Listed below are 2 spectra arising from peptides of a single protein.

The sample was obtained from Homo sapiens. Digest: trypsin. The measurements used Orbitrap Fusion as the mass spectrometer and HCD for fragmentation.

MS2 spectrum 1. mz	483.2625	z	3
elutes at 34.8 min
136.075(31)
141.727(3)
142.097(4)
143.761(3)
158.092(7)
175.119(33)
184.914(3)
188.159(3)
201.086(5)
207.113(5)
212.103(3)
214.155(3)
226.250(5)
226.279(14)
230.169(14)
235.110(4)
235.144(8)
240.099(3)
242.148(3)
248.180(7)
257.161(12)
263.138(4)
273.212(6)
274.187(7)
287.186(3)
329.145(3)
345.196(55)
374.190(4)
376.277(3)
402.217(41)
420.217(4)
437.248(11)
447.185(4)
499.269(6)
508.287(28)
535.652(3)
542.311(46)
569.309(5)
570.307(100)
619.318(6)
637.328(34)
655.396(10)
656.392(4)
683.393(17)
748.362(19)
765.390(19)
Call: (tmt)-N(deam)GPALQEAYVR
Chance of being right: 99%
Identified fragments: {"136.075": "immonium Y", "158.092": "y1-NH3", "175.119": "y1", "201.086": "internal EA", "214.155": "internal LQ-CO", "230.169": "whole tag", "235.144": "internal YV-CO", "242.148": "internal LQ", "257.161": "y2-NH3", "263.138": "internal YV", "274.187": "y2", "329.145": "internal QEA", "345.196": "b1", "374.190": "y6-H2O^2", "402.217": "b2", "437.248": "y3", "499.269": "b3", "508.287": "y4", "542.311": "a4", "570.307": "b4", "619.318": "y5-H2O", "637.328": "y5", "655.396": "a5", "683.393": "b5", "748.362": "y6-NH3", "765.390": "y6"}

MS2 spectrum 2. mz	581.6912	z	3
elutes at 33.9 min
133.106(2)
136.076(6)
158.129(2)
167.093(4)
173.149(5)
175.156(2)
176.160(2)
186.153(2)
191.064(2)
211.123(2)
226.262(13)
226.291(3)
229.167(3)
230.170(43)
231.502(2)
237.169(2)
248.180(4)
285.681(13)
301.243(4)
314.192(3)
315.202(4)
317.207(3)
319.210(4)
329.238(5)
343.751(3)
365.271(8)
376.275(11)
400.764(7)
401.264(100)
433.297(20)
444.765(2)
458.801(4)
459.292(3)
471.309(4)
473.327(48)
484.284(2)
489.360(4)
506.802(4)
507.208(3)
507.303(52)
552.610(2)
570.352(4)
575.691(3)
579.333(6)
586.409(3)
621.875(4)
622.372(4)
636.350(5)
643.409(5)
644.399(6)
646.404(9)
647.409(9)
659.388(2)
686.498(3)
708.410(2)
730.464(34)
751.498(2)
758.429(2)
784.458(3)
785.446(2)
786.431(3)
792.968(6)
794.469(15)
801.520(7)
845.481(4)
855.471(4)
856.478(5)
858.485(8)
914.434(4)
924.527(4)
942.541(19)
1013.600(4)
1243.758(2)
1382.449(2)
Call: (tmt)-VK(tmt)DPN(deam)SGLPK(tmt)
Chance of being right: 99%
Identified fragments: {"230.170": "whole tag", "237.169": "y2^2", "301.243": "a1", "329.238": "b1", "343.751": "b2^2", "376.275": "y1", "401.264": "b3^2", "473.327": "y2", "507.303": "b5^2", "575.691": "prec-H2O^3", "579.333": "b7^2", "586.409": "y3", "686.498": "b2", "730.464": "y5", "801.520": "b3", "924.527": "y7-H2O", "942.541": "y7", "1013.600": "b5"}

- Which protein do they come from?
  Drebrin-like protein (DBNL, Q9UJU6).

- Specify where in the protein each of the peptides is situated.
  NGPALQEAYVR (8-18), VKDPNSGLPK (69-78).

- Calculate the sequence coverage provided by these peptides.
  covered=21; length=430 residues; coverage=5%